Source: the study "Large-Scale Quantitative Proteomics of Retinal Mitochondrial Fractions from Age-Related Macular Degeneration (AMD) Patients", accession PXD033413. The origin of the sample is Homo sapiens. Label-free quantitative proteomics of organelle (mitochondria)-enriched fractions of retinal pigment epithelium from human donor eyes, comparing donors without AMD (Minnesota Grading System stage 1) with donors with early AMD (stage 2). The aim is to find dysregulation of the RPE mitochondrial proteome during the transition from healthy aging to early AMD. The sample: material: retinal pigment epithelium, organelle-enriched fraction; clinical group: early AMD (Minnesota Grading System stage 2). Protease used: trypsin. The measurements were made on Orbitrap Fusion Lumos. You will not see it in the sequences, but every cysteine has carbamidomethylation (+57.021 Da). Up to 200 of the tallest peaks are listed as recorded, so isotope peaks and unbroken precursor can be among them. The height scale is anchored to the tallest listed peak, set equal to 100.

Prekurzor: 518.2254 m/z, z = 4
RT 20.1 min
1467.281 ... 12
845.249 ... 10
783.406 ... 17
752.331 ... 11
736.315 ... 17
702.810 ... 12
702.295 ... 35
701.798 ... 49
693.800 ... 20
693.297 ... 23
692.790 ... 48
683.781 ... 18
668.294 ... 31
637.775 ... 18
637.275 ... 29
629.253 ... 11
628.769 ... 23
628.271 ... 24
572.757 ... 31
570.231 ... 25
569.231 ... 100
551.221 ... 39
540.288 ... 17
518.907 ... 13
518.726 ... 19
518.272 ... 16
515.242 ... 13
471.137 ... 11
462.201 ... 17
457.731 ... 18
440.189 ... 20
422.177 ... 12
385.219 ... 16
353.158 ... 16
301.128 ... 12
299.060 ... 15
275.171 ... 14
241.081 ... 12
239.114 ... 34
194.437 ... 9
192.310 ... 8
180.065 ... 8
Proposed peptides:
- THNSEVEEDDMDKHQQK	almost certain
Mods: none
Formula: C82H128N26O35S
Error: -1.5 ppm
Intensity explained: 74%
Order taken from the database: T1-H2, D12-K13, H14-Q15, Q16-K17
Fragment ions:
569.231,b5
701.798,y11^2
692.790,y11-H2O^2
551.221,b5-H2O
702.295,y11^2 M+1
239.114,b2
668.294,b6
572.757,y9^2
637.275,y10^2
570.231,b5 M+1
628.271,y10-H2O^2
693.297,y11-H2O^2 M+1
628.769,y10-H2O^2 M+1
693.800,y11-H2O^2 M+2
440.189,b4
457.731,y7^2
637.775,y10^2 M+1
540.288,y4
783.406,y6
385.219,y3-H2O
353.158,b3
275.171,y2
515.242,y8^2
422.177,b4-H2O